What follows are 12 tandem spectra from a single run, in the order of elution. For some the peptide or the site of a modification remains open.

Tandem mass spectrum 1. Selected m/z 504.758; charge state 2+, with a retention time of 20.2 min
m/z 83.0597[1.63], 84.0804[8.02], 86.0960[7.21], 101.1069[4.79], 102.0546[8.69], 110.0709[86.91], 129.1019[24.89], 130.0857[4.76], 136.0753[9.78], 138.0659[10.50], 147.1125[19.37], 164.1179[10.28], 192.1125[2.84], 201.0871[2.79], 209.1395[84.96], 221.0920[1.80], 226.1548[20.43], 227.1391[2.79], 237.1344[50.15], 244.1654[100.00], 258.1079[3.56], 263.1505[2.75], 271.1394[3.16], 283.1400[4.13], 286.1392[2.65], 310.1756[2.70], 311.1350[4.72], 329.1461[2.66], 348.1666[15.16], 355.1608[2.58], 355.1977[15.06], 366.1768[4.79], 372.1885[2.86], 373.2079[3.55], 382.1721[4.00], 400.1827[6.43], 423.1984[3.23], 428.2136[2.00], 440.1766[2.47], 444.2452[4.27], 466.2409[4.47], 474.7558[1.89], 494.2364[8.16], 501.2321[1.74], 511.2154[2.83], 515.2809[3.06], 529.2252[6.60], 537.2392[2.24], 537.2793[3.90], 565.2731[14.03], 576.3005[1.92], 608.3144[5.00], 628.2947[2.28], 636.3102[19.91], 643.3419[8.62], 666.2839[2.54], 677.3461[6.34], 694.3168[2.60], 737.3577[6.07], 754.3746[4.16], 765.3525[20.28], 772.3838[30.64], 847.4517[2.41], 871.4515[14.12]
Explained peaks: y1 147.1125, y2 244.1654, y3 373.2079, y4 444.2452, y5 515.2809, y7 643.3419, y8 772.3838, y9 871.4515, b2 237.1344, b3 366.1768, b4 423.1984, b5 494.2364, b6 565.2731, b6(2+) 283.1400, b7 636.3102, b8 765.3525, y1-18 129.1019, y1-17 130.0857, y2-18 226.1548, y2-17 227.1391, y3-18 355.1977, y8-18 754.3746, b3-18 348.1666, a2 209.1395, a5 466.2409, a6 537.2793, a7 608.3144, a8 737.3577, internal AE 201.0871, internal EGA 258.1079, internal GAAA 271.1394, internal VEG 286.1392, internal EGAA 329.1461, imm(K-17) 84.0804, imm(K) 101.1069, imm(E) 102.0546, imm(H) 110.0709
Hits: {"HVEGAAAEPK": "99%"}

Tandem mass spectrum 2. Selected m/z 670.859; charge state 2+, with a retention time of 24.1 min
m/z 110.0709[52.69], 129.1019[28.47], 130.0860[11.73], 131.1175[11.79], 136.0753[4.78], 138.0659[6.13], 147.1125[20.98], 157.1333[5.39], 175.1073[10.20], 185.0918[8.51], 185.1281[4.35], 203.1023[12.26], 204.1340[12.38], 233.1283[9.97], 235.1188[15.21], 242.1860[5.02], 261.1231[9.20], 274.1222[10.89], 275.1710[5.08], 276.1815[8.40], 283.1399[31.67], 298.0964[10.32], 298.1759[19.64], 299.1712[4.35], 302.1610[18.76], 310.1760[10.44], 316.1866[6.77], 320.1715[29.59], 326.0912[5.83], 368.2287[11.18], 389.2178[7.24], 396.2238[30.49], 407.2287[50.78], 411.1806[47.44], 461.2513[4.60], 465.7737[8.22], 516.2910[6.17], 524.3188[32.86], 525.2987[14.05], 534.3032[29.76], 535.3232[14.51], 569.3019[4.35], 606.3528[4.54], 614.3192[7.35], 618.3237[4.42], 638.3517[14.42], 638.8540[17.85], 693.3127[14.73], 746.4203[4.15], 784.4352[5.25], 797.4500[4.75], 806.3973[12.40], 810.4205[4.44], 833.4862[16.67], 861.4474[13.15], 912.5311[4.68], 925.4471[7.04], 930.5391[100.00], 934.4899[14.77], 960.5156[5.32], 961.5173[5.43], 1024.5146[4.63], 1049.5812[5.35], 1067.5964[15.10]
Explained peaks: y1 147.1125, y2 310.1760, y3 407.2287, y4 535.3232, y7 833.4862, y8 930.5391, y8(2+) 465.7737, y9 1067.5964, y9(2+) 534.3032, y10(2+) 614.3192, b2 274.1222, b3 411.1806, b6 693.3127, b7 806.3973, b8 934.4899, y1-18 129.1019, y1-17 130.0860, y3-18 389.2178, internal PY-28 233.1283, internal HP 235.1188, internal IK 242.1860, internal PY 261.1231, internal PGQ 283.1399, internal C[+57.0215]H 298.0964, internal GQI 299.1712, internal PGQI 396.2238, internal PGQIK 524.3188, imm(H) 110.0709, imm(Y) 136.0753
Hits: {"LC[+57.0215]HPGQIKPYK": "99%"}

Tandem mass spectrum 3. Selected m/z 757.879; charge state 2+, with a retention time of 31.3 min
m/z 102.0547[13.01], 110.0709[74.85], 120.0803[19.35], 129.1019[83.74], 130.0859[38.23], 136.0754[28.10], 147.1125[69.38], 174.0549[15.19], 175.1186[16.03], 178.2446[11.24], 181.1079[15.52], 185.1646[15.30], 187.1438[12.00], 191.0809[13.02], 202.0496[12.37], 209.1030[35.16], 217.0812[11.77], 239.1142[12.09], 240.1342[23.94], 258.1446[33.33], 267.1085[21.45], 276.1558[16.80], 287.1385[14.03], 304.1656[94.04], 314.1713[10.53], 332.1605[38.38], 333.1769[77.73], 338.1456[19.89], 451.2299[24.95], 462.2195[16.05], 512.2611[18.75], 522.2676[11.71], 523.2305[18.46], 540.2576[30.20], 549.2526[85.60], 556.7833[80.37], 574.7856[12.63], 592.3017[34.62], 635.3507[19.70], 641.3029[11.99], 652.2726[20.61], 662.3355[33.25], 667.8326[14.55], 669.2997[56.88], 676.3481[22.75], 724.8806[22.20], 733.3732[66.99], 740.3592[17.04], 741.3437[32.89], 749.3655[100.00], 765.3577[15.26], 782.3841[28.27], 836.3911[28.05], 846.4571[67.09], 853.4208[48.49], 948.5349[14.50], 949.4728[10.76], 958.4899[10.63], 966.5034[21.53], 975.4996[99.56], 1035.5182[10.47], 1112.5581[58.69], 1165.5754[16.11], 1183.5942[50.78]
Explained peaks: y1 147.1125, y2 276.1558, y3 333.1769, y4 462.2195, y5 549.2526, y6 662.3355, y7 733.3732, y8 846.4571, y9 975.4996, y10 1112.5581, y10(2+) 556.7833, y11 1183.5942, y11(2+) 592.3017, b2 332.1605, b4 540.2576, b5 669.2997, b6 782.3841, b7 853.4208, b8 966.5034, y1-18 129.1019, y1-17 130.0859, y2-18 258.1446, y11-18 1165.5754, b9-18 1035.5182, a1 191.0809, a2 304.1656, a4 512.2611, a5 641.3029, p-17(2+) 749.3655, internal AH-28 181.1079, internal AH 209.1030, internal SE 217.0812, internal HE-28 239.1142, internal HE 267.1085, internal EIA 314.1713, internal AHE 338.1456, internal IAHE 451.2299, imm(E) 102.0547, imm(H) 110.0709
Hits: {"W[+31.9898]IAHEIAISEGEK": "90%"}

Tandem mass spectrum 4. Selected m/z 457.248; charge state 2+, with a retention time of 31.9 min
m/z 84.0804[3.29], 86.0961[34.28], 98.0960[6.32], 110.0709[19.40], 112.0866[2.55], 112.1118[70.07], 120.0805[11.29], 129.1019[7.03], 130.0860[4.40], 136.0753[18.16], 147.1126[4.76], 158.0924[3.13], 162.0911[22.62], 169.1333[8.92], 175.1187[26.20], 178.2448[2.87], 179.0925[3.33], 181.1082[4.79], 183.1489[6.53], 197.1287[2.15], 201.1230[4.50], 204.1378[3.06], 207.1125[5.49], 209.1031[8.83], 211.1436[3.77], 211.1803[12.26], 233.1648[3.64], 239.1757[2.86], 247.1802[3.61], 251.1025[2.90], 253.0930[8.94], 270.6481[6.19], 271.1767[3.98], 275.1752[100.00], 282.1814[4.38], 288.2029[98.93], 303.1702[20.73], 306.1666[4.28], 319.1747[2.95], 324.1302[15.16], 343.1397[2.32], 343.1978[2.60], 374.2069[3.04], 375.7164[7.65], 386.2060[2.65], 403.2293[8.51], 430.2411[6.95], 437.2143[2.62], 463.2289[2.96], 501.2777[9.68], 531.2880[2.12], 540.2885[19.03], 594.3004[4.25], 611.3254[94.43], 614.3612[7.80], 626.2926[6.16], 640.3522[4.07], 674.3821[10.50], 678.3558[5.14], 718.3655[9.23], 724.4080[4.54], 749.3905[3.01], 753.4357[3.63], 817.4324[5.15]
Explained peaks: y1 175.1187, y2 288.2029, y3 403.2293, y4 540.2885, y4(2+) 270.6481, y5 611.3254, y5(2+) 306.1666, y6 724.4080, b2 303.1702, b3 374.2069, b5 626.2926, y1-17 158.0924, y2-17 271.1767, y3-17 386.2060, y5-17 594.3004, a1 162.0911, a2 275.1752, internal AH-28 181.1082, internal AH 209.1031, internal HD 253.0930, internal AHD 324.1302, internal LAHD 437.2143, imm(L/I) 86.0961, imm(H) 110.0709, imm(R-17) 112.0866, imm(Y) 136.0753
Hits: {"[+26.0157]-YLAHDIR": "85%", "none of these": "15%"}

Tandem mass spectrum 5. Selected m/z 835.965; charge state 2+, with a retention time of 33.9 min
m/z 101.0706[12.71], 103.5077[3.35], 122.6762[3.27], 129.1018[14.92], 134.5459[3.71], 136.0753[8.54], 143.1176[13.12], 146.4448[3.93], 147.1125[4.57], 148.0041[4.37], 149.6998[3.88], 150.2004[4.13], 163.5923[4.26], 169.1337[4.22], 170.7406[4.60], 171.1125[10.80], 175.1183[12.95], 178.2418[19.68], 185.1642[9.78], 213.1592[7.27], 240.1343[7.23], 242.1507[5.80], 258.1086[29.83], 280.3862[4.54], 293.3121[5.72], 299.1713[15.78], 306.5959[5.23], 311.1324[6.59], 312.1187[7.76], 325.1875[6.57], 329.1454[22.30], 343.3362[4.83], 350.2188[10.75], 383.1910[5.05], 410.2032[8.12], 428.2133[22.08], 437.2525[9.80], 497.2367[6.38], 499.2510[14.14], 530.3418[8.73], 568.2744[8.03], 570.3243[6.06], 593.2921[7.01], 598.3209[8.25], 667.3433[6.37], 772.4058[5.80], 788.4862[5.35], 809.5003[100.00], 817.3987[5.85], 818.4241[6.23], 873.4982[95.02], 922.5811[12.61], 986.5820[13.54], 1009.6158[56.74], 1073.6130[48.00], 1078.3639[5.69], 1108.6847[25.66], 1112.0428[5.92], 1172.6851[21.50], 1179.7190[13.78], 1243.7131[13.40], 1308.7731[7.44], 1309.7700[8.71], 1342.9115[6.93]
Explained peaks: y1 175.1183, y4 530.3418, y7 873.4982, y7(2+) 437.2525, y8 986.5820, y9 1073.6130, y10 1172.6851, y11 1243.7131, b2 171.1125, b3 299.1713, b4 428.2133, b5 499.2510, b6 598.3209, y7-64 809.5003, y8-64 922.5811, y9-64 1009.6158, y10-64 1108.6847, y11-64 1179.7190, b4-18 410.2032, b7-18 667.3433, a2 143.1176, a6 570.3243, internal QEA-18 311.1324, internal QEA 329.1454, imm(Q) 101.0706
Hits: {"GIQEAVSIPVM[+15.9949]AK[+57.0215]VR": "70%", "none of these": "30%"}

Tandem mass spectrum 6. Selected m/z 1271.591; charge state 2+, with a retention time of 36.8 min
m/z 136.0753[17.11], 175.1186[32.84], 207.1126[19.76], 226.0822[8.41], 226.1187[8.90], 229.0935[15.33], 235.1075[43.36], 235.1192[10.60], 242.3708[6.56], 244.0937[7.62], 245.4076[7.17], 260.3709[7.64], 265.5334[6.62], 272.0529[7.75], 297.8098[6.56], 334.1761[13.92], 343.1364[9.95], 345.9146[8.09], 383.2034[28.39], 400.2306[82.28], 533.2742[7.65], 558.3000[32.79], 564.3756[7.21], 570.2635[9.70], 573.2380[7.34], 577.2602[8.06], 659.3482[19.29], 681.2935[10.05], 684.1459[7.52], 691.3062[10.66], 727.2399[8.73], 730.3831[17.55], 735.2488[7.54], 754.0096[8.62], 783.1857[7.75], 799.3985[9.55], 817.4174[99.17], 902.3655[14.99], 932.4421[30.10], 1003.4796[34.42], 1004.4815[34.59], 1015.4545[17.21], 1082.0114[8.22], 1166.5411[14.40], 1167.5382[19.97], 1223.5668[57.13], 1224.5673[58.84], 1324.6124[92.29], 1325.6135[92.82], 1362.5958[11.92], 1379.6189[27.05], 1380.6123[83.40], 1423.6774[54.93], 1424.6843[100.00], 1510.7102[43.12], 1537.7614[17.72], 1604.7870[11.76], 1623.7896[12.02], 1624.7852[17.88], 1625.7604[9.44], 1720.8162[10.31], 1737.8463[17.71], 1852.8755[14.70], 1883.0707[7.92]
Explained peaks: y1 175.1186, y3 400.2306, y5 558.3000, y6 659.3482, y7 730.3831, y8 817.4174, y9 932.4421, y10 1003.4796, y11 1166.5411, y12 1223.5668, y13 1324.6124, y14 1423.6774, y15 1510.7102, y16 1623.7896, y17 1737.8463, b2 235.1075, b3 334.1761, b5 577.2602, b6 691.3062, y3-17 383.2034, y8-18 799.3985, y17-17 1720.8162, b8-17 902.3655, b9-17 1015.4545, a2 207.1126, internal EN-18 226.0822, internal PQ 226.1187, internal NN 229.0935, internal EN 244.0937, internal NNN 343.1364, imm(Y) 136.0753, y10 isotope 1004.4815, y11 isotope 1167.5382, y12 isotope 1224.5673, y13 isotope 1325.6135, y16 isotope 1624.7852
Hits: {"YAVENNNNLSVTGYADSATGTPQR": "75%", "none of these": "25%"}

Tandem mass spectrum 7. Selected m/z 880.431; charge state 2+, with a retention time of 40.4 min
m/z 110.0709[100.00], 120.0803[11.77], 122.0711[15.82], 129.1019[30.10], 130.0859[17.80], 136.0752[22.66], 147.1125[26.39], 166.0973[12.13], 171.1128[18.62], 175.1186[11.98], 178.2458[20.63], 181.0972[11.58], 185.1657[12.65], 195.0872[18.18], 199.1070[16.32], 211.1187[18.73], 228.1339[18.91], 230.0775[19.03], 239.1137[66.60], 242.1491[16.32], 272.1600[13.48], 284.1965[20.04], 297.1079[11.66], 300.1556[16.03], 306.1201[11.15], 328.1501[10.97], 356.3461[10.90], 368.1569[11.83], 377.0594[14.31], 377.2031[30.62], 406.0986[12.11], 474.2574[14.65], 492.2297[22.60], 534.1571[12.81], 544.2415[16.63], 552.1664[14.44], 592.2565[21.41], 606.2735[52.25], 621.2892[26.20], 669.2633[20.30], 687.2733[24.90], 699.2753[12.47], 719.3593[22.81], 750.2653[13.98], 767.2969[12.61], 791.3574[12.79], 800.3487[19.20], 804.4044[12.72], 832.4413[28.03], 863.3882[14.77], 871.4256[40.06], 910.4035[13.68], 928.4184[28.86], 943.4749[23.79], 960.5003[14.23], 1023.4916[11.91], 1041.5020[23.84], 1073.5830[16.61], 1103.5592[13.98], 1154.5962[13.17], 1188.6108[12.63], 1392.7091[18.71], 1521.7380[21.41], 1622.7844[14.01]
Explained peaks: y1 147.1125, y3 377.2031, y4 492.2297, y5 606.2735, y6 719.3593, y7 832.4413, y8 960.5003, y9 1073.5830, y10 1188.6108, y12 1392.7091, y13 1521.7380, y14 1622.7844, b2 239.1137, b3 368.1569, b6 687.2733, b8 928.4184, b9 1041.5020, y1-18 129.1019, y1-17 130.0859, y2-18 272.1600, y8-17 943.4749, b6-18 669.2633, b8-18 910.4035, b9-18 1023.4916, a2 211.1187, p-18(2+) 871.4256, internal IN 228.1339, internal ND 230.0775, internal IQ 242.1491, imm(H) 110.0709, imm(F) 120.0803
Hits: {"HTEGFDIQLINDSE[+14.0157]K": "90%"}

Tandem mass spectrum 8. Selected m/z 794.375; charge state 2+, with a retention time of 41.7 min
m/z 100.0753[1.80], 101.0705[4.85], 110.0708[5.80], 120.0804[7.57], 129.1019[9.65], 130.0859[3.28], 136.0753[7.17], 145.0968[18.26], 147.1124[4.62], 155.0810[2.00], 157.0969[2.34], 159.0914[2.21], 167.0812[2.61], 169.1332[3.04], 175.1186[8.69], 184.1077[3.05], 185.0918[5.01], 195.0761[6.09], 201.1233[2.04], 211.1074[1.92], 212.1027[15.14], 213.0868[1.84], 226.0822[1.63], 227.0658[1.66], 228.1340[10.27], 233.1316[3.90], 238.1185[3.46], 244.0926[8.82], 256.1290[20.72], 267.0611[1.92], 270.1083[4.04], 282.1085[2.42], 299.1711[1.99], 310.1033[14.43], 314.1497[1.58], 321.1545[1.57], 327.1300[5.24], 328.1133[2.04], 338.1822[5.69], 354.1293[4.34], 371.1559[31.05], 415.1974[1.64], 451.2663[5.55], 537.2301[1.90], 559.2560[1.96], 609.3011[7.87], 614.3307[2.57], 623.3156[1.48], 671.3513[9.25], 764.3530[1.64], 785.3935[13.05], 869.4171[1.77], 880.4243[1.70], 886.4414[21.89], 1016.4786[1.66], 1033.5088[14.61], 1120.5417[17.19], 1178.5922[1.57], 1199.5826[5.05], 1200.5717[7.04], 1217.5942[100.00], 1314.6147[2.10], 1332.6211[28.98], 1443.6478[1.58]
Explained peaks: y1 175.1186, y2 338.1822, y3 451.2663, y4 614.3307, y5 671.3513, y6 785.3935, y7 886.4414, y8 1033.5088, y9 1120.5417, y10 1217.5942, y10(2+) 609.3011, y11 1332.6211, b2 256.1290, b3 371.1559, y2-17 321.1545, y7-17 869.4171, y8-17 1016.4786, y10-18 1199.5826, y10-17 1200.5717, y11-18 1314.6147, y12-17 1443.6478, b2-18 238.1185, b3-17 354.1293, b5-18 537.2301, a1 100.0753, a2 228.1340, internal PS-28 157.0969, internal PS-18 167.0812, internal PS 185.0918, internal DP 213.0868, internal QD 244.0926, imm(Q) 101.0705, imm(F) 120.0804, imm(Y) 136.0753
Hits: {"[+26.0157]-TQDPSFTNGYIYR": "80%", "none of these": "20%"}

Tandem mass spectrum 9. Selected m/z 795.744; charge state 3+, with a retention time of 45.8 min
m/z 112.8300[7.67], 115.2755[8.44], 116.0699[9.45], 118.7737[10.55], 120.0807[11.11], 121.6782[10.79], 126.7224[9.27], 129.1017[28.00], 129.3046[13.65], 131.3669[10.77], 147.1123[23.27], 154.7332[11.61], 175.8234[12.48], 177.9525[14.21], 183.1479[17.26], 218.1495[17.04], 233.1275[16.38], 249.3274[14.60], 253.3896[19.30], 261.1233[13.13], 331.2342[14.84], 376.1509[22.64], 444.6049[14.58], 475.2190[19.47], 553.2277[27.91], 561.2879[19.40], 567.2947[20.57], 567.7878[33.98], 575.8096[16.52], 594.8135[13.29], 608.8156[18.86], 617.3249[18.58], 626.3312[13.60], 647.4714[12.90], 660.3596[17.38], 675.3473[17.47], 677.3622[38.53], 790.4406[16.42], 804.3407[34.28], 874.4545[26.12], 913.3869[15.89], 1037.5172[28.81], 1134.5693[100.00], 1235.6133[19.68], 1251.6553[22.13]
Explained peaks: y1 147.1123, y2 218.1495, y3 331.2342, y5 561.2879, y6 660.3596, y8 874.4545, y10 1134.5693, y10(2+) 567.7878, y11 1235.6133, b9 1037.5172, b10(2+) 575.8096, b11 1251.6553, b11(2+) 626.3312, y1-18 129.1017, b5-17 553.2277, b10-17(2+) 567.2947, b11-18(2+) 617.3249, internal PY-28 233.1275, internal PY 261.1233, internal PYD 376.1509, internal PYDV 475.2190
Hits: {"[+26.0157]-QGDKDKPLELTPYDVVDDIAK": "30%", "none of these": "70%"}

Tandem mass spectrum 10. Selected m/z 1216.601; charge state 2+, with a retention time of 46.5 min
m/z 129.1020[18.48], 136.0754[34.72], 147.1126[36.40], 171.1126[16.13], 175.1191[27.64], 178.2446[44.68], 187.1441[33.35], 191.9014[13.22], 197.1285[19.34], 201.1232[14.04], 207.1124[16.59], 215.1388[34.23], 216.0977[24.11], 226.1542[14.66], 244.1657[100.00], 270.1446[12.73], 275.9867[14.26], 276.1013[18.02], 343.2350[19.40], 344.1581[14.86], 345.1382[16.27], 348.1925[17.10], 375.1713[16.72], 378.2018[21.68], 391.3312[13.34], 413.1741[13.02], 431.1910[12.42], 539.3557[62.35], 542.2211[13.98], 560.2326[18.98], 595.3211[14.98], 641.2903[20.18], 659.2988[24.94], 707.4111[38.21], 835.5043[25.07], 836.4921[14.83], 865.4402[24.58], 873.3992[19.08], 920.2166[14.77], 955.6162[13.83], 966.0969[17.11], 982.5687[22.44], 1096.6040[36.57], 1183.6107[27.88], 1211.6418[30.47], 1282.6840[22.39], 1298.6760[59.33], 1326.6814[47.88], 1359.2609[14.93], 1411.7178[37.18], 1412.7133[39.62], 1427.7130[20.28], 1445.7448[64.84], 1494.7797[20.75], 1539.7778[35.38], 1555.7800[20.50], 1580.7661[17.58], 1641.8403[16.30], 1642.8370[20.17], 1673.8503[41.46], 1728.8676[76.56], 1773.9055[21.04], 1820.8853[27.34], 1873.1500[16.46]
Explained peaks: y1 147.1126, y6 707.4111, y7 835.5043, y8 982.5687, y9 1096.6040, y10 1211.6418, y11 1298.6760, y12 1445.7448, y14 1673.8503, b7 659.2988, b9 873.3992, y1-18 129.1020, y3-18 343.2350, b7-18 641.2903, internal SAG 216.0977, internal AGSQ 344.1581, internal SQE 345.1382, internal IFS 348.1925
Hits: {"VSAGSQEVDIFSDNFKFAQTLK via the M+1 peak": "90%"}

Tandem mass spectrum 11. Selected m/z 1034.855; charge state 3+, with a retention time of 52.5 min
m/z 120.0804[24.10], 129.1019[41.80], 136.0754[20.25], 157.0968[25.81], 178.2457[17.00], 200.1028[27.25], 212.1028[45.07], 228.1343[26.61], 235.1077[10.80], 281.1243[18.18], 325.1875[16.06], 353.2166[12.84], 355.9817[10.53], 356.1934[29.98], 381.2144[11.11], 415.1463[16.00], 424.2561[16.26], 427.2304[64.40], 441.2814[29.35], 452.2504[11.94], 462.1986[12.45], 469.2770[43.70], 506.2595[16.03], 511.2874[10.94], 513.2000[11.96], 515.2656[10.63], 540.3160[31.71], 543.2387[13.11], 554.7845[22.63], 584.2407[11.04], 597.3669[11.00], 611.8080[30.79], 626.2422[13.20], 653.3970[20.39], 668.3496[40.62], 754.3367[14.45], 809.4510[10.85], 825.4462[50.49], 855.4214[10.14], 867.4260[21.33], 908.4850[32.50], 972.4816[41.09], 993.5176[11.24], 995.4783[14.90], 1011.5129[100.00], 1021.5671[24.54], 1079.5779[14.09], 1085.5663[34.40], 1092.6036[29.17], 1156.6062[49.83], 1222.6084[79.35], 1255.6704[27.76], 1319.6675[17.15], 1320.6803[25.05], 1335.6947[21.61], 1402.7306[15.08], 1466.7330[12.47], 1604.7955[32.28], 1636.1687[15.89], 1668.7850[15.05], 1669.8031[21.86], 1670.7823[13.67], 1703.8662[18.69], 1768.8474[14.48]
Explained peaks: y3 427.2304, y4 540.3160, y5 653.3970, y7 825.4462, y8 972.4816, y9 1085.5663, y10 1156.6062, y11 1319.6675, y12 1466.7330, y14 1668.7850, b2 157.0968, b3 228.1343, b4 356.1934, b5 469.2770, b6 597.3669, b8 809.4510, b10 1011.5129, b10(2+) 506.2595, b11(2+) 554.7845, b12 1222.6084, b12(2+) 611.8080, b13 1335.6947, b13(2+) 668.3496, y8-64 908.4850, y9-64 1021.5671, y10-64 1092.6036, y11-64 1255.6704, y12-64 1402.7306, y14-64 1604.7955, y15-64 1703.8662, b5-17 452.2504, a2 129.1019, a5 441.2814, internal AQ 200.1028, internal PN 212.1028, internal YA 235.1077, internal HE[+14.0157] 281.1243, internal PNI 325.1875, internal PDSD 415.1463, internal PNIV 424.2561, internal PNIVS 511.2874, internal SDFY 513.2000, internal PDSDPN 626.2422, imm(F) 120.0804, imm(Y) 136.0754, y11 isotope 1320.6803
Hits: {"GVAQIKPDSDPNIVSDFYAIM[+15.9949]GDILHE[+14.0157]K": "90%"}

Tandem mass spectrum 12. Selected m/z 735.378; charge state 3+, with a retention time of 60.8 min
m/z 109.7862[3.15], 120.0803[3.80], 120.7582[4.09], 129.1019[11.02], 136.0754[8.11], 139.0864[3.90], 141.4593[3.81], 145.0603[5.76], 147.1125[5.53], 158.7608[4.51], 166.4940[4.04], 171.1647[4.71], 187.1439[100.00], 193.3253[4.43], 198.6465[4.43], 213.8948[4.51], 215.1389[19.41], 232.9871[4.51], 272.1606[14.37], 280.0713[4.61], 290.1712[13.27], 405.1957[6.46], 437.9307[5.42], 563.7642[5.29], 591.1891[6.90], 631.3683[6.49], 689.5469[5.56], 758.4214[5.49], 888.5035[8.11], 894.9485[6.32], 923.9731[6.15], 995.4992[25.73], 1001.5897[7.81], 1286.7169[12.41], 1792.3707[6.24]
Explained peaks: y1 147.1125, y2 290.1712, y3 405.1957, y5 631.3683, y7 888.5035, y8 1001.5897, y11 1286.7169, y18(2+) 995.4992, b2 215.1389, y1-18 129.1019, y2-18 272.1606, a2 187.1439, internal SG 145.0603
Hits: {"TISGSDEDIDGLIKELLDE[+14.0157]K": "40%", "none of these": "60%"}

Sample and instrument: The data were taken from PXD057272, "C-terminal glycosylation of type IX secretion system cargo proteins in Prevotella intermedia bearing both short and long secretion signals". Sample origin: Prevotella intermedia ATCC 25611 = DSM 20706. Recorded for this sample: strain: ATCC 25611; medium: brain-heart infusion and tryptic soy broth with hemin, vitamin K and cysteine; time: 24 h growth. Enzyme: trypsin. Mass spectrometer: Orbitrap Fusion Lumos.